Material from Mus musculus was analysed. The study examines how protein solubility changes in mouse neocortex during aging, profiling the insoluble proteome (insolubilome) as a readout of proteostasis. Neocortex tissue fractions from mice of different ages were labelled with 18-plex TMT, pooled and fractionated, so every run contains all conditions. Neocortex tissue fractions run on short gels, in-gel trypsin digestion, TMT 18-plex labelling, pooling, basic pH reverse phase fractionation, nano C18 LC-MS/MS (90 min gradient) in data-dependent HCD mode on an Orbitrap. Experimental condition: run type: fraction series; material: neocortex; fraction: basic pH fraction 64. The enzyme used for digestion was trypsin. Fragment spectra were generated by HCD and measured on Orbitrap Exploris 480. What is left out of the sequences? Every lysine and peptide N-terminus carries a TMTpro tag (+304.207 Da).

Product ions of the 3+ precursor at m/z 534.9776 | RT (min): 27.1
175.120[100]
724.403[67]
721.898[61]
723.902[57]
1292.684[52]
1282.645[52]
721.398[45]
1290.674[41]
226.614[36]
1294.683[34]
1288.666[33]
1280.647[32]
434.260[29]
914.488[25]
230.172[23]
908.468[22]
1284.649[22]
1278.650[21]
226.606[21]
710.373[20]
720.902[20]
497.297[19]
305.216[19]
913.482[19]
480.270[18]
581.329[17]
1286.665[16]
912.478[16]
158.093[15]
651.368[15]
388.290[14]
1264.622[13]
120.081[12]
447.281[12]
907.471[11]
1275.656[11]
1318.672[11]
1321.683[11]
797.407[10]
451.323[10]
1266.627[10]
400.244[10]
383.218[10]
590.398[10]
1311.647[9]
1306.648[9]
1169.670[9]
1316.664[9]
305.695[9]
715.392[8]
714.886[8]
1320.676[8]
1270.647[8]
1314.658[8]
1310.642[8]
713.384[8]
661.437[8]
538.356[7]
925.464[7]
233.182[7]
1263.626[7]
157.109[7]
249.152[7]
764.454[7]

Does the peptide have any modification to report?
Negative.

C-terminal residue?
Arginine, R.

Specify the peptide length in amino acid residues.
The peptide has 8 residues.

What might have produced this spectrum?
- EFESQAKR [high]

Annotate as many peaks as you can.
y1 175.120 | b1 434.260 | b3 710.373 | tag ion 305.216 | b2 581.329 | y1-NH3 158.093 | imm. F 120.081 | y5(2+) 447.281 | b4 797.407 | y2-NH3 590.398 | y7 1169.670 | y3-NH3 661.437 | b5 925.464 | y1-H2O 157.109

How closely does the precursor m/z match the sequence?
Calculated m/z: 534.9747; error: +5.4 ppm.